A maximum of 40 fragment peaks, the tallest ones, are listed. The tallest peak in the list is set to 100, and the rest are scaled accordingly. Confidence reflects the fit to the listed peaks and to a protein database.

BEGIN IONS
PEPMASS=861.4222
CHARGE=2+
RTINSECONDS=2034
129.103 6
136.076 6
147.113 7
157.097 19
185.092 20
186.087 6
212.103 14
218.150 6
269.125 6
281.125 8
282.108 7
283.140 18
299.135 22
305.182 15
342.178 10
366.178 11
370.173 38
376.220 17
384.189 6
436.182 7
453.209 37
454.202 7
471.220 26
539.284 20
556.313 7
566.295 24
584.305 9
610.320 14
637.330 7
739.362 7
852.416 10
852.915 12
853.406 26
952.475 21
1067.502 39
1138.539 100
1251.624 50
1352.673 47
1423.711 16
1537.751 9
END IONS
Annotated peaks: y_1-H2O 129.103 | Y immonium 136.076 | y_1 147.113 | a_2 157.097 | b_2 185.092 | int NA 186.087 | int PN 212.103 | y_2 218.150 | b_3-H2O 281.125 | b_3-NH3 282.108 | int PNA 283.140 | b_3 299.135 | y_3 305.182 | a_4 342.178 | b_4 370.173 | y_4 376.220 | int PNAT 384.189 | b_5-H2O 453.209 | b_5 471.220 | y_5 539.284 | a_6 556.313 | b_6-H2O 566.295 | b_6 584.305 | y_6 610.320 | b_7-H2O 637.330 | y_7 739.362 | prec-H2O 2+ 852.416 | prec-NH3 2+ 852.915 | y_8 853.406 | y_9 952.475 | y_10 1067.502 | y_11 1138.539 | y_12 1251.624 | y_13 1352.673 | y_14 1423.711 | y_15 1537.751
Rank 1: SPNATIADVNEAYASAK
Posterior probability: 99%
Monoisotopic mass: 1720.8268 Da
Mass error: +1.8 ppm
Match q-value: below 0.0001
From protein: Salicylaldehyde dehydrogenase (GPY51_03970, A0A6L9JIT4)
Residues: 37-53
Measured neutral mass: 1720.830 Da
Order not fixed by the main ion series: S1-P2

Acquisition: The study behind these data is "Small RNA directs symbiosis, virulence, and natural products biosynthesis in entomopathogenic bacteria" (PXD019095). The sample was prepared from Photorhabdus laumondii. The study examines how the Hfq-dependent small RNA ArcZ controls specialized metabolite production in entomopathogenic bacteria by base-pairing with the mRNA of the repressor HexA. Label-free proteomics of bacterial cell pellets was used alongside transcriptomics to describe the regulon. Cleavage enzyme: trypsin. The spectra were recorded on Q Exactive.